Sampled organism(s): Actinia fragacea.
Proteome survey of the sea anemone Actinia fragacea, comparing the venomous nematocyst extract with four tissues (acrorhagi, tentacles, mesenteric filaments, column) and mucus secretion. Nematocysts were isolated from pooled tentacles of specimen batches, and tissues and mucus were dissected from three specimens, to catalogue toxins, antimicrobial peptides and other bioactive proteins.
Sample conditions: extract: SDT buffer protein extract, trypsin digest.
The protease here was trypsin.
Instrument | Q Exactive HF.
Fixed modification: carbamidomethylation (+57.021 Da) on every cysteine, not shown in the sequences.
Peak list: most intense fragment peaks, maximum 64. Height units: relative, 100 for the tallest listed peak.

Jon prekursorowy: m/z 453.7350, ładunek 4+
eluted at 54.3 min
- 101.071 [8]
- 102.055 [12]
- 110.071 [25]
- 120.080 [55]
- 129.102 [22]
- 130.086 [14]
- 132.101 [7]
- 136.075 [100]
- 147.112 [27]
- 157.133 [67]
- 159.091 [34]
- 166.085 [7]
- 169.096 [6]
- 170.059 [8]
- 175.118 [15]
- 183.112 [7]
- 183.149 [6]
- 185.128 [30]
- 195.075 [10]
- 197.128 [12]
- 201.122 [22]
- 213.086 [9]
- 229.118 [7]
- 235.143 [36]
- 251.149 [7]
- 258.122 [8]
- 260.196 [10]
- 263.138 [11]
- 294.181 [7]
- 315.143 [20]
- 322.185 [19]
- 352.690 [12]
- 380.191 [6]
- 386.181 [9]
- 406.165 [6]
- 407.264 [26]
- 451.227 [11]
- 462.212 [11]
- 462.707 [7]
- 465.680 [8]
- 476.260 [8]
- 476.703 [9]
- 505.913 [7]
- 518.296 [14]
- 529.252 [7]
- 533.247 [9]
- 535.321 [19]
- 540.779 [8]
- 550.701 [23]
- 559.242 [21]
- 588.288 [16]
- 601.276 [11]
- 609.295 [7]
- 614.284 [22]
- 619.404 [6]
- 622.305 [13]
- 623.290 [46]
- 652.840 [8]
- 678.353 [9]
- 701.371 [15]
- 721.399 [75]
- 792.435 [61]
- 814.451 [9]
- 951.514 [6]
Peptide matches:
1. YVNNQLEHLLHEFR | near certain, 99%
PTMs: none; Chemical formula: C82H122N24O23; Calculated mass: 1810.9115 Da; Precursor error: -0.3 ppm; Protein match: Intraflagellar transport protein 57 homolog (LOC116303133, A0A6P8IPT5); Measured neutral mass: 1810.911 Da
Labelled peaks:
101.071 imm Q
102.055 imm E
110.071 imm H
120.080 imm F
136.075 imm Y
175.118 y1
235.143 a2
263.138 b2
322.185 y2
380.191 int. LEH
451.227 y3
476.260 y7++
540.779 y8++
588.288 y4
601.276 b5-H2O
652.840 y10-NH3++
701.371 y5
814.451 y6
951.514 y7